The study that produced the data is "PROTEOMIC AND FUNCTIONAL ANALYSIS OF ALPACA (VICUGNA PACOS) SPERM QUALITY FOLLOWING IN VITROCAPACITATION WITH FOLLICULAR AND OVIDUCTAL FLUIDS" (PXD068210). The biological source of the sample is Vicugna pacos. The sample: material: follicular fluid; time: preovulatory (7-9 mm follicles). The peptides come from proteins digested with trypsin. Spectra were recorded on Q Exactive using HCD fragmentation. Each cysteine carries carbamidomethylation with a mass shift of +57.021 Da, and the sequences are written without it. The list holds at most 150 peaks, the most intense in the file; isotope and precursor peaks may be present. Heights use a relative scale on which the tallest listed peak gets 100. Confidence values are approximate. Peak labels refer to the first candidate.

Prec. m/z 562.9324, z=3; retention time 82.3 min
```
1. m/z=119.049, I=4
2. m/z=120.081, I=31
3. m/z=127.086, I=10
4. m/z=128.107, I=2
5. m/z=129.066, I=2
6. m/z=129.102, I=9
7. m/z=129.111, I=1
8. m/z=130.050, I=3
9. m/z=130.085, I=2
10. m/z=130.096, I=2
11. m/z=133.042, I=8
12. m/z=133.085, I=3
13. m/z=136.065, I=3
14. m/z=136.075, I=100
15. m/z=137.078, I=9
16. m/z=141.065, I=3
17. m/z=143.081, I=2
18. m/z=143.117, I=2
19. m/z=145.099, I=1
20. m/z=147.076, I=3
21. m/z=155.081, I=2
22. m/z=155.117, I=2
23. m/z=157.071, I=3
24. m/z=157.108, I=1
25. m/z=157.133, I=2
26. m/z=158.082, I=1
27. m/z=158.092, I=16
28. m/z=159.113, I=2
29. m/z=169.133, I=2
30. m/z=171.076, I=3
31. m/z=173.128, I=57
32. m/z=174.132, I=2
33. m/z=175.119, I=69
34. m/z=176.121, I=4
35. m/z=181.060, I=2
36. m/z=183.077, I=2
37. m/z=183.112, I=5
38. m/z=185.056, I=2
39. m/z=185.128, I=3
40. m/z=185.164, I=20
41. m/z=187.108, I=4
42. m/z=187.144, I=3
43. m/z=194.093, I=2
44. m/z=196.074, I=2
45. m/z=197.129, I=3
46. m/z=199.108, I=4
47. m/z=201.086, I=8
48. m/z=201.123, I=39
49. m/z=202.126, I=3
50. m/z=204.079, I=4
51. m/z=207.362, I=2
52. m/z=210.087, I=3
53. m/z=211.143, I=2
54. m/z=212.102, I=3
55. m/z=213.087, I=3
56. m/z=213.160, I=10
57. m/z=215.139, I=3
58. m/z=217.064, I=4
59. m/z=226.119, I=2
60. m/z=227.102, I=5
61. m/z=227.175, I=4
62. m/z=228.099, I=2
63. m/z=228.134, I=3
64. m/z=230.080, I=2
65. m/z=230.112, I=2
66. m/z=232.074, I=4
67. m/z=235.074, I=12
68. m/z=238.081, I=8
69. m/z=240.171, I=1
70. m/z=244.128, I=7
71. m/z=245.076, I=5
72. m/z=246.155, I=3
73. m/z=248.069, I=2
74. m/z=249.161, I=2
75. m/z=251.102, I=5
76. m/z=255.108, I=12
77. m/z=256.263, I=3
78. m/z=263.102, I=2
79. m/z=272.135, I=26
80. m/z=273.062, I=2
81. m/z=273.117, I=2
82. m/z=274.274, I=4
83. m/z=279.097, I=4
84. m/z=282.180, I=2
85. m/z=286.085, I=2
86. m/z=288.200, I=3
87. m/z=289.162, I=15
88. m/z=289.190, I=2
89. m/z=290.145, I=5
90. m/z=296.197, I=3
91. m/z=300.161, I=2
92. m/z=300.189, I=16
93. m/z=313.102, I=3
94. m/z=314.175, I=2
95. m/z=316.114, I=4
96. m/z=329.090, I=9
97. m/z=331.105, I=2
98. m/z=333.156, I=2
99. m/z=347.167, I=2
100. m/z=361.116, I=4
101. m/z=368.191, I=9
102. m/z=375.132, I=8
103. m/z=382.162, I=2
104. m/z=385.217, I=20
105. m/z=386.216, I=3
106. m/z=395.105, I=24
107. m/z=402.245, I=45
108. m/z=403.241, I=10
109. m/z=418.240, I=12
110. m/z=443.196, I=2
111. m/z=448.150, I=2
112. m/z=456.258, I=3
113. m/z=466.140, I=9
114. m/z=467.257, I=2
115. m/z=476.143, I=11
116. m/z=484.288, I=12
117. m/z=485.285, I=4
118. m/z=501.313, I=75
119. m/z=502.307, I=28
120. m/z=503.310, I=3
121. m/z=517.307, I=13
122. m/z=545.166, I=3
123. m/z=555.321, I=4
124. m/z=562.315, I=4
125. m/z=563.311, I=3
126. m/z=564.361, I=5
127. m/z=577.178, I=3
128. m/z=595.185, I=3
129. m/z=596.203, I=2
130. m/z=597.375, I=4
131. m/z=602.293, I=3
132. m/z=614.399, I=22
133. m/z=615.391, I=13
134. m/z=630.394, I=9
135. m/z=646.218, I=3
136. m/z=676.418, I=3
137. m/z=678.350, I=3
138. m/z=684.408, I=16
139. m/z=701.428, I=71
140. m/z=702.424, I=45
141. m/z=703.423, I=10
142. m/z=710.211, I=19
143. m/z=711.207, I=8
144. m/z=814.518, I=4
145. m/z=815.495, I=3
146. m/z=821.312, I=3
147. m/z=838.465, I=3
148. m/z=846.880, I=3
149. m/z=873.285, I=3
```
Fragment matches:
| m/z | ion |
|---|---|
| 175.119 | y1 |
| 289.162 | y2 |
| 402.245 | y3 |
| 501.313 | y4 |
| 614.399 | y5 |
| 701.428 | y6 |
| 814.518 | y7 |
| 235.074 | b2 |
| 395.105 | b3 |
| 466.140 | b4 |
| 595.185 | b5 |
| 710.211 | b6 |
| 157.108 | y1-H2O |
| 158.092 | y1-NH3 |
| 272.135 | y2-NH3 |
| 385.217 | y3-NH3 |
| 484.288 | y4-NH3 |
| 597.375 | y5-NH3 |
| 684.408 | y6-NH3 |
| 171.076 | b2-CH4SO |
| 217.064 | b2-H2O |
| 331.105 | b3-CH4SO |
| 577.178 | b5-H2O |
| 646.218 | b6-CH4SO |
| 173.128 | int(LS-CO) |
| 183.077 | int(AE-H2O) |
| 183.112 | int(LS-H2O) |
| 185.164 | int(LV-CO) |
| 201.086 | int(AE) |
| 201.123 | int(LS) |
| 204.079 | int(CA-CO) |
| 213.160 | int(LV) |
| 228.134 | int(LN) |
| 232.074 | int(CA) |
| 245.076 | int(ED) |
| 248.069 | int(SC) |
| 251.102 | int(DY-CO) |
| 279.097 | int(DY) |
| 282.180 | int(SLV-H2O) |
| 300.189 | int(SLV) |
| 316.114 | int(AED) |
| 361.116 | int(CAE) |
| 448.150 | int(SCAE) |
| 476.143 | int(CAED) |
| 133.042 | immonium C(cam) |
| 136.075 | immonium Y |
| 137.078 | immonium Y+i |
| 174.132 | int(LS-CO)+i |
| 176.121 | y1+i |
| 202.126 | int(LS)+i |
Ranked matches: {"M[+15.9949]SCAEDYLSLVLNR": 0.99}
Error: +0.0 ppm
Bonds covered: 12 of 13
Protein: Albumin (ALB, A0A6I9IHM8)
Position in protein: 469-482
Organism: Vicugna pacos
Precursor neutral mass: 1685.775 Da
Order not fixed by the main ion series: M1-S2